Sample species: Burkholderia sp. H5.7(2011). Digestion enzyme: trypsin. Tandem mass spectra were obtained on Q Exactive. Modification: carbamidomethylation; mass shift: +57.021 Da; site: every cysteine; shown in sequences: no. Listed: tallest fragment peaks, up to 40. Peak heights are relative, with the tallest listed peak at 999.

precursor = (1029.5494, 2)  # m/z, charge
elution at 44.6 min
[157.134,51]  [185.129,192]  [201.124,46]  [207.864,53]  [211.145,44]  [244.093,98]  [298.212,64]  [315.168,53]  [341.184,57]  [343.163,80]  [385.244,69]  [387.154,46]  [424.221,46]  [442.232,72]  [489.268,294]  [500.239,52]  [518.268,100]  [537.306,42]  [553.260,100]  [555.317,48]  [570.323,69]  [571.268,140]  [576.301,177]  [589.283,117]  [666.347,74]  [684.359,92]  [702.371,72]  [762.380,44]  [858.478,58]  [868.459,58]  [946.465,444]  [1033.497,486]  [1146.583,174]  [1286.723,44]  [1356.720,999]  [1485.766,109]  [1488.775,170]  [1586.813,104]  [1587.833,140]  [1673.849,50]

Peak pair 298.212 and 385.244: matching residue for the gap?
The spacing of 87.032 matches serine (S), whose residue mass is 87.032.

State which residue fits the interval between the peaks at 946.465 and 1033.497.
The residue mass of serine (S) is 87.032, which matches the gap of 87.032.

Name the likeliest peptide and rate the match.
IALSSTEPIISPSWSPSGTK, 99%

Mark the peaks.
157.134 (a2); 185.129 (b2); 201.124 (int. LS); 211.145 (int. PI); 298.212 (b3); 343.163 (int. PSGT); 385.244 (b4); 489.268 (y5); 555.317 (b6-H2O); 576.301 (y6); 684.359 (b7-H2O); 702.371 (b7); 762.380 (y7); 946.465 (y9); 1033.497 (y10); 1146.583 (y11); 1356.720 (y13); 1485.766 (y14); 1586.813 (y15); 1673.849 (y16)

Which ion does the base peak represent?
Ion: y13. m/z: 1356.720. Corresponds to the last 13 residues (PIISPSWSPSGTK), charge 1+.

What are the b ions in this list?
b2, b3, b4 and b7.